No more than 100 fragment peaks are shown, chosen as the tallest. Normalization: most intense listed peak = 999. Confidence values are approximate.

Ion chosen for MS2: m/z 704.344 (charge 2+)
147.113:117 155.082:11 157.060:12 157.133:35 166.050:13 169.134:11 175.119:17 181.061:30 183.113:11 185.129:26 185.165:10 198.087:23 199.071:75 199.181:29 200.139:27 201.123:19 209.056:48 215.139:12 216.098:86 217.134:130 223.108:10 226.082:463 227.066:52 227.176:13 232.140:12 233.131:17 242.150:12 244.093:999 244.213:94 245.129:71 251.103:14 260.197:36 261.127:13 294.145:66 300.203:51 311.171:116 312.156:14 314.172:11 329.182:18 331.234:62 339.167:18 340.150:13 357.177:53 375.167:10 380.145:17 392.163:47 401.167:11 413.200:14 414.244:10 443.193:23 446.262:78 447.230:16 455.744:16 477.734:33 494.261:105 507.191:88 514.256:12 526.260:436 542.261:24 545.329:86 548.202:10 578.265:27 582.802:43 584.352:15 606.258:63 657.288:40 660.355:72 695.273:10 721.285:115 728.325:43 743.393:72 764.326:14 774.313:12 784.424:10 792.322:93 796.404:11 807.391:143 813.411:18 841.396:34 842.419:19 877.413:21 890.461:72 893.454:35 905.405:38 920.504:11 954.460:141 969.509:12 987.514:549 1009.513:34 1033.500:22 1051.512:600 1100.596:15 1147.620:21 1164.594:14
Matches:
#1 ENIPFM[Oxidation]DVDALK (0.99)
Theoretical neutral mass: 1406.6752 Da
Matched intensity: 77%
Precursor neutral mass: 1406.673 Da
Residues the ladder does not order: E1-N2
Annotation: {"147.11": "y1", "157.13": "int(AL-CO)", "185.13": "int(AL)", "216.10": "a2", "217.13": "int(PF-CO)", "226.08": "b2-H2O", "227.07": "b2-NH3", "244.09": "b2", "245.13": "int(PF)", "260.20": "y2", "329.18": "a3", "331.23": "y3", "339.17": "b3-H2O", "340.15": "b3-NH3", "357.18": "b3", "392.16": "int(PFM[Oxidation])", "401.17": "int(DVDA)", "446.26": "y4", "477.73": "y8^2", "494.26": "y9-CH4SO^2", "507.19": "int(PFM[Oxidation]D)", "526.26": "y9^2", "545.33": "y5", "582.80": "y10^2", "606.26": "int(PFM[Oxidation]DV)", "660.36": "y6", "721.29": "int(PFM[Oxidation]DVD)", "743.39": "y7-CH4SO", "807.39": "y7", "890.46": "y8-CH4SO", "954.46": "y8", "987.51": "y9-CH4SO", "1033.50": "y9-H2O", "1051.51": "y9", "1100.60": "y10-CH4SO", "1164.59": "y10"}

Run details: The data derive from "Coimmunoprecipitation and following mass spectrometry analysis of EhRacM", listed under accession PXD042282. The material is from Entamoeba histolytica HM-1:IMSS. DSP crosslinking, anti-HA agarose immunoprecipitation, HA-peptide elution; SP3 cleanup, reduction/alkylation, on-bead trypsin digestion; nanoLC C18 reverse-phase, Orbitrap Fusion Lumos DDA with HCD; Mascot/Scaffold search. Protein digestion was performed with trypsin. MS used: Orbitrap Fusion Lumos.